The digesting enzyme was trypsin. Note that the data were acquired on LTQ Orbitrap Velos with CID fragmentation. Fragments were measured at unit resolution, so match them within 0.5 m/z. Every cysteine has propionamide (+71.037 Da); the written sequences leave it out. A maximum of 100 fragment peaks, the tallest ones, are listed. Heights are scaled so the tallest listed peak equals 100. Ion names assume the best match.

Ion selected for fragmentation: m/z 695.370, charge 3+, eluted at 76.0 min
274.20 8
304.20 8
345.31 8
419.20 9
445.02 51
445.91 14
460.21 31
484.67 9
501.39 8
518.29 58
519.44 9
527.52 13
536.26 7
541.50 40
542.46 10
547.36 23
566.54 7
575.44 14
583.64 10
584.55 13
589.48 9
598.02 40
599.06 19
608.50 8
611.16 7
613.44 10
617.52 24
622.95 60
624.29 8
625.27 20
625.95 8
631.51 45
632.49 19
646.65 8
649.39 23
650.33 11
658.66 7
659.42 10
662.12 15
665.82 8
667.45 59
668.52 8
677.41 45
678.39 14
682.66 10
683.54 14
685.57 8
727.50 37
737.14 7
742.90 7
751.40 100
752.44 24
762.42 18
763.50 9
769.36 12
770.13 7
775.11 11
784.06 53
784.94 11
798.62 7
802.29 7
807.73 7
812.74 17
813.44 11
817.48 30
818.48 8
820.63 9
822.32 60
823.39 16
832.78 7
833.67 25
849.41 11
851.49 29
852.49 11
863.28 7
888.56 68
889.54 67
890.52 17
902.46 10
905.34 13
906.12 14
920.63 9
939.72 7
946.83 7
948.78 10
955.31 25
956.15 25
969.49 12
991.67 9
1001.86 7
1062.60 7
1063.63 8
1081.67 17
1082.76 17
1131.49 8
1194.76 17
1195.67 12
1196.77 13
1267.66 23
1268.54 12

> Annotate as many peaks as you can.
751.40 -> y7; 822.32 -> y8; 622.95 -> b13-H2O++; 667.45 -> b14++; 518.29 -> b5-H2O; 460.21 -> y4; 752.44 -> y7 13C; 649.39 -> b6; 547.36 -> y5; 762.42 -> b7; 823.39 -> y8 13C; 662.12 -> y14++; 906.12 -> b19++; 575.44 -> b12++; 769.36 -> b16++; 650.33 -> b6 13C; 849.41 -> b8; 775.11 -> y16++; 948.78 -> y19++; 920.63 -> b9; 519.44 -> b5-H2O 13C; 763.50 -> b7 13C; 274.20 -> y2; 345.31 -> y3; 939.72 -> y19-H2O++; 536.26 -> b5; 566.54 -> b12-H2O++; 1062.60 -> b11

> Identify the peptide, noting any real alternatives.
TSYLAILSAAASLAGFSDAVR (0.99)

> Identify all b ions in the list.
b5, b6, b7, b8, b9, b11, b12, b14, b16 and b19.

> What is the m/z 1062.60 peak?
m/z 1062.60, ion b11, the first 11 residues (TSYLAILSAAA), charge 1+.

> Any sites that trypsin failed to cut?
None present.